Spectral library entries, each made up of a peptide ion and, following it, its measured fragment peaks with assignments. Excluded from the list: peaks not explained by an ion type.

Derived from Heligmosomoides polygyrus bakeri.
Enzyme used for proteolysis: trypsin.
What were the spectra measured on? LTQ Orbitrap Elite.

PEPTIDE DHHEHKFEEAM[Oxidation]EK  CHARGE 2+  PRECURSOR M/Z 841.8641
110.070, 2.8% = Imm-H; 147.112, 1.4% = y1; 225.098, 1.7% = a2;
253.093, 15.5% = b2; 267.111, 3.3% = int(HE); 276.152, 4.2% = y2;
359.193, 1.6% = y3-CH4SO; 372.142, 4.6% = b3-H2O; 390.152, 10.8% = b3;
404.168, 1.4% = int(HHE); 423.191, 3.8% = y3; 430.229, 1.9% = y4-CH4SO;
494.227, 5.8% = y4; 519.195, 9.7% = b4; 623.271, 3.7% = y5;
628.259, 1.7% = a5; 630.772, 1.7% = b10^2; 656.252, 4.5% = b5;
683.823, 9.0% = y11-CH4SO^2; 695.287, 1.7% = b11-H2O^2; 704.292, 5.5% = b11^2;
706.817, 2.1% = y11-H2O^2; 715.822, 28.6% = y11^2; 759.807, 2.4% = b12-H2O^2;
768.812, 11.1% = b12^2; 775.346, 3.8% = y12-H2O^2; 784.351, 49.0% = b6;
809.865, 100.0% = precursor-CH4SO^2; 832.858, 42.0% = precursor-H2O^2; 899.382, 5.9% = y7;
913.400, 1.6% = b7-H2O; 931.417, 1.8% = b7; 963.479, 1.8% = y8-CH4SO;
1027.477, 4.7% = y8; 1060.457, 3.1% = b8; 1100.538, 3.4% = y9-CH4SO;
1164.534, 9.1% = y9; 1189.500, 3.9% = b9; 1229.574, 3.1% = y10-CH4SO;
1260.539, 2.7% = b10; 1293.578, 6.5% = y10; 1366.636, 2.1% = y11-CH4SO;
1407.585, 1.4% = b11; 1430.637, 4.0% = y11
How sure: 99%

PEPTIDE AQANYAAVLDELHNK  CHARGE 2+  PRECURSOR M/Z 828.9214
136.076, 4.9% = Imm-Y; 172.108, 5.2% = a2; 183.076, 25.3% = b2-NH3;
186.087, 10.7% = int(AN); 200.103, 100.0% = b2; 250.119, 4.3% = int(NY-CO);
261.156, 17.7% = y2; 271.140, 34.7% = b3; 278.114, 6.1% = int(NY);
314.146, 5.5% = int(QAN); 349.151, 19.4% = int(ANY); 357.187, 5.1% = a4;
368.157, 10.9% = b4-NH3; 385.184, 22.9% = b4; 398.213, 31.9% = y3;
420.188, 14.4% = int(ANYA); 511.299, 11.9% = y4; 520.252, 12.8% = a5;
531.221, 15.6% = b5-NH3; 548.247, 27.0% = b5; 602.258, 13.6% = b6-NH3;
619.285, 10.2% = b6; 636.835, 4.4% = y11^2; 640.343, 13.9% = y5;
673.294, 7.7% = b7-NH3; 690.322, 7.9% = b7; 693.856, 7.3% = y12^2;
729.375, 16.9% = y13^2; 755.369, 24.1% = y6; 772.367, 4.7% = b8-NH3;
784.394, 6.2% = y14-H2O^2; 789.390, 6.2% = b8; 793.404, 3.8% = y14^2;
820.411, 15.5% = precursor-NH3^2; 868.453, 48.0% = y7; 967.521, 38.7% = y8;
1021.537, 4.2% = y9-NH3; 1038.559, 60.9% = y9; 1092.573, 4.5% = y10-NH3;
1109.595, 68.8% = y10; 1272.659, 25.2% = y11; 1369.679, 3.6% = y12-NH3;
1386.702, 20.1% = y12; 1440.713, 4.3% = y13-NH3; 1457.739, 27.7% = y13
How sure: 99%

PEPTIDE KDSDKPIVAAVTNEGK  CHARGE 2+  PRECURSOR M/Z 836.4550
129.101, 15.6% = y1-H2O; 147.112, 3.1% = y1; 204.132, 21.0% = y2;
331.162, 7.4% = b3; 333.177, 8.1% = y3; 446.190, 38.5% = b4;
548.270, 23.3% = y5; 574.284, 85.0% = b5; 647.339, 11.8% = y6;
718.375, 14.2% = y7; 734.887, 13.8% = b14^2; 763.398, 10.4% = b15^2;
772.404, 34.5% = y15^2; 784.422, 10.5% = b7; 789.411, 24.8% = y8;
827.444, 81.9% = precursor-H2O^2; 883.491, 19.3% = b8; 888.479, 14.1% = y9;
954.526, 11.3% = b9; 1098.616, 100.0% = y11; 1124.631, 16.7% = b11;
1226.704, 17.9% = y12; 1339.728, 6.4% = b13; 1468.766, 8.5% = b14
How sure: 90%

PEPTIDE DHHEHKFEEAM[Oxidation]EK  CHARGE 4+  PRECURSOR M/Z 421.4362
102.054, 26.4% = Imm-E; 110.071, 21.2% = Imm-H; 120.080, 24.2% = Imm-F;
147.111, 18.9% = y1; 225.098, 9.1% = a2; 253.093, 35.8% = b2;
258.142, 21.3% = y2-H2O; 328.631, 8.3% = b5^2; 354.158, 8.8% = b8^3;
359.193, 20.0% = y3-CH4SO; 390.153, 21.1% = b3; 416.930, 100.0% = precursor-H2O^4;
423.191, 35.7% = y3; 430.230, 22.7% = y4-CH4SO; 466.210, 8.0% = b7^2;
477.546, 22.8% = y11^3; 494.229, 33.0% = y4; 521.729, 12.7% = b8-H2O^2;
530.735, 12.9% = b8^2; 559.274, 7.4% = y5-CH4SO; 586.250, 9.3% = b9-H2O^2;
595.256, 14.9% = b9^2; 605.261, 8.3% = y5-H2O; 621.768, 12.5% = b10-H2O^2;
623.272, 11.9% = y5; 630.774, 19.0% = b10^2; 656.255, 7.9% = b5
How sure: 99%